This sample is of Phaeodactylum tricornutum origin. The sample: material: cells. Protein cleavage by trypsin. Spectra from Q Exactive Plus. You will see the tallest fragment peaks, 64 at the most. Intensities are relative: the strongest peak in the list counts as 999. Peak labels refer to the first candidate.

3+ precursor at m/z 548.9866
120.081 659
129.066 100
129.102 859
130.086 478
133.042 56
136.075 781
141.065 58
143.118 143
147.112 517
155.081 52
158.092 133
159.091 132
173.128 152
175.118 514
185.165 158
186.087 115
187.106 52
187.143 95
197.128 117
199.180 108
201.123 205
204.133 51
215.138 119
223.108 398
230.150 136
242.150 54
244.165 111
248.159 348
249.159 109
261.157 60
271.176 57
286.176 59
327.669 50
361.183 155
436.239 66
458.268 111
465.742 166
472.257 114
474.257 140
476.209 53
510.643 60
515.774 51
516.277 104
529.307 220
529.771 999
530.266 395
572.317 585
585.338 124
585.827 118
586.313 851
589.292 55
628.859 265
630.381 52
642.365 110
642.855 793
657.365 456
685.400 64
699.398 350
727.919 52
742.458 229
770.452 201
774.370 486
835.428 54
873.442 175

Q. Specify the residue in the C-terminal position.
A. Lysine [K].

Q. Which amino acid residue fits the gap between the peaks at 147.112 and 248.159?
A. Gap 101.047: threonine (T), residue mass 101.048.

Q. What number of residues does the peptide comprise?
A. Its length is 13 residues.

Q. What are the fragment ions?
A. 147.112 y1 +K, 248.159 y2 +T, 510.643 y12³⁺, 327.669 b5²⁺, 465.742 b7²⁺ +LY, 529.771 b8²⁺ +Q, 586.313 b9²⁺ +I, 642.855 b10²⁺ +L, 699.398 b11²⁺ +L, 129.102 y1-H2O, 130.086 y1-NH3, 230.150 y2-H2O, 136.075 immonium Y

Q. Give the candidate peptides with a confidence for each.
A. DRRPELYQILLTK
Assignment confidence: confident